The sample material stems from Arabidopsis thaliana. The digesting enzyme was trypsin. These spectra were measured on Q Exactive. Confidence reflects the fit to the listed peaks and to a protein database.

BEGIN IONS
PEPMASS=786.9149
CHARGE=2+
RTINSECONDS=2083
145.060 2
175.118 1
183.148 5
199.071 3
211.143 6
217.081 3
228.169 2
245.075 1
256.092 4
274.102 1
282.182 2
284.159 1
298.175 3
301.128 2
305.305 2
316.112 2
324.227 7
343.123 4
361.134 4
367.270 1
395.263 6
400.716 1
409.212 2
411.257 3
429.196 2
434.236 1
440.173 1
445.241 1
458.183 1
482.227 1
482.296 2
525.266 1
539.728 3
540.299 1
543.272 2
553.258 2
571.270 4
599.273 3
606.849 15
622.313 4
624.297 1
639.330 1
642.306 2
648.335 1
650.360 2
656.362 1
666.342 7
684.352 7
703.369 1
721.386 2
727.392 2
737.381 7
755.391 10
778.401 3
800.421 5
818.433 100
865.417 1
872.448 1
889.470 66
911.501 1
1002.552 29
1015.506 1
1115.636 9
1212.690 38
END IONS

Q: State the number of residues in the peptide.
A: 16 amino acid residues.

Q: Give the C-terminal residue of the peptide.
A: R, that is, arginine.

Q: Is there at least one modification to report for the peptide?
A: No reportable modification.

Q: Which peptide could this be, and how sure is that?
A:
1. GSESPLLAPVSTSATR (99%)

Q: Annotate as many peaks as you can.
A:
mz,ion
818.433,y8
889.470,y9
1212.690,y12
1002.552,y10
606.849,y12^2
755.391,b8
1115.636,y11
684.352,b7
737.381,b8-H2O
324.227,PLL internal
666.342,b7-H2O
395.263,PLLA internal
211.143,PL internal
183.148,PL-CO internal
800.421,y8-H2O
361.134,b4
343.123,b4-H2O
256.092,b3-H2O
622.313,y6
571.270,b6
217.081,SE internal
411.257,SPLL internal
778.401,precursor-NH3^2
199.071,SE-H2O internal
298.175,SPL internal
727.392,a8
145.060,b2
721.386,y7
553.258,b6-H2O
543.272,a6
650.360,y13^2
282.182,LAP internal
400.716,y8-H2O^2
703.369,y7-H2O
872.448,y9-NH3
656.362,a7
274.102,b3
284.159,PVS internal
175.118,y1
440.173,b5-H2O
458.183,b5
434.236,y4
445.241,y9^2

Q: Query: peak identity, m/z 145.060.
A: The peak at m/z 145.060 is b2: the first 2 residues (GS), charge 1+.